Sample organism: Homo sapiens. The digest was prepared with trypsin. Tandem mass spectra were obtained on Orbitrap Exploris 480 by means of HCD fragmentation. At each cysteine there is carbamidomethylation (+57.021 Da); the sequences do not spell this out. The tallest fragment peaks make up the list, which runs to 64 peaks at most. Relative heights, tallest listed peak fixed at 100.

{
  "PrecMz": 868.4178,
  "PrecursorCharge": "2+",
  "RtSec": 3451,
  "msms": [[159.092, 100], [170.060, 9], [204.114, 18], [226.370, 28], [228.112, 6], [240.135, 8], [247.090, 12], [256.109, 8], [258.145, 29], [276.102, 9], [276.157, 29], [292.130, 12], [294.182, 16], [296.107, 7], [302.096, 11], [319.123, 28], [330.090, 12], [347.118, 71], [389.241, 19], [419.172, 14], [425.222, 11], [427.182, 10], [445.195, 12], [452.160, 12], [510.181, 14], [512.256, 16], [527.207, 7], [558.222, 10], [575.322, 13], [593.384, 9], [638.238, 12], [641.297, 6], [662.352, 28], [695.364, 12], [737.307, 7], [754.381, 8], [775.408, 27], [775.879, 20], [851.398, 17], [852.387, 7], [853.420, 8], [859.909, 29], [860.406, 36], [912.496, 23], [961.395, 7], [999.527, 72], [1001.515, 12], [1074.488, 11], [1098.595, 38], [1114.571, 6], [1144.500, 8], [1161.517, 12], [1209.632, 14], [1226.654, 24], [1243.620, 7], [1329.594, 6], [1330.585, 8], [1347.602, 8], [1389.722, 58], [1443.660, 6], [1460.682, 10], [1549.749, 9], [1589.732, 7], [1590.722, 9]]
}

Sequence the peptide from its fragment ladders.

Neutral precursor mass: 1734.821 Da, from m/z 868.4178 at charge 2+.

y series, reading in from the C-terminus, initial value water plus a proton (19.018):
y2 276.157: +257.139 = a gap, perhaps E + K, or R + T
y3 389.241: +113.084 = L/I
y4 575.322: +186.081 = W
y5 662.352: +87.030 = S
y7 912.496: +250.144 = a gap, perhaps H + L/I
y8 999.527: +87.031 = S
y9 1098.595: +99.068 = V
y10 1226.654: +128.059 = Q
y11 1389.722: +163.068 = Y
y12 1549.749: +160.027 = C(+57.02)
From: last y ion; to: whole peptide (MH+); difference: 186.08 = W

b series, read from the N-terminus, starting from a proton (1.007):
b2 347.118: +346.111 = a gap, perhaps C(+57.02) + W
b3 510.181: +163.063 = Y
b4 638.238: +128.057 = Q
b5 737.307: +99.069 = V
b7 961.395: +224.088 = a gap, perhaps H + S
b8 1074.488: +113.093 = L/I
b9 1161.517: +87.029 = S
b10 1347.602: +186.085 = W
b11 1460.682: +113.080 = L/I
b12 1589.732: +129.050 = E
Final b -> MH+ less water: 128.09 = K

Across the two ladders, b 961.395 to the complement of y 912.496: 137.06 = H

WCYQVSHLSWLEK is the matched peptide, and its calculated mass is 1734.819 Da. The ladders do not distinguish L from I.

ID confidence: high
Peak assignments: 159.09 (Imm-W), 258.15 (y2-H2O), 276.16 (y2), 292.13 (internal YQ), 319.12 (a2), 347.12 (b2), 389.24 (y3), 452.16 (internal CYQ), 510.18 (b3), 575.32 (y4), 638.24 (b4), 662.35 (y5), 695.36 (y11^2), 737.31 (b5), 859.91 (precursor-NH3^2), 860.41 (precursor-NH3^2 M+1), 912.50 (y7), 961.40 (b7), 999.53 (y8), 1074.49 (b8), 1098.60 (y9), 1144.50 (b9-NH3), 1161.52 (b9), 1209.63 (y10-NH3), 1226.65 (y10), 1329.59 (b10-H2O), 1347.60 (b10), 1389.72 (y11), 1443.66 (b11-NH3), 1460.68 (b11), 1549.75 (y12), 1589.73 (b12), 1590.72 (b12 M+1)